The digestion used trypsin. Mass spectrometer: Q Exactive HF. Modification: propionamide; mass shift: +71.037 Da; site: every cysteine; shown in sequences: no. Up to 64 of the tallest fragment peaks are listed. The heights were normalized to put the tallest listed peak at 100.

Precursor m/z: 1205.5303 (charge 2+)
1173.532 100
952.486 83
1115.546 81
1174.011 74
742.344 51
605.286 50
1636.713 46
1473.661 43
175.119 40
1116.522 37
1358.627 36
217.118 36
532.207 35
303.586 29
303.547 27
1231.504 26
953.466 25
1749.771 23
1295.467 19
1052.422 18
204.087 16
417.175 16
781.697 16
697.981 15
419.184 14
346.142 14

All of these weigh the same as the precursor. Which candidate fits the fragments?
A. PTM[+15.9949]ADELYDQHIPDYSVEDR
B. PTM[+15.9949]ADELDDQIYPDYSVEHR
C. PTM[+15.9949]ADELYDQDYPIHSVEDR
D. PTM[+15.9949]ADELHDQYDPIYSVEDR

Select C (PTM[+15.9949]ADELYDQDYPIHSVEDR). Ion types: b and y; matched: 10 for A, 5 for B, 13 for C and 7 for D.

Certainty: 0.98
Peak annotations: 175.119 = y1, 419.184 = y3, 605.286 = y5, 742.344 = y6, 952.486 = y8, 1115.546 = y9, 1358.627 = y11, 1473.661 = y12, 1636.713 = y13, 346.142 = b3, 417.175 = b4, 532.207 = b5, 1052.422 = b9, 1231.504 = b11-CH4SO, 1173.532 = p-CH4SO²⁺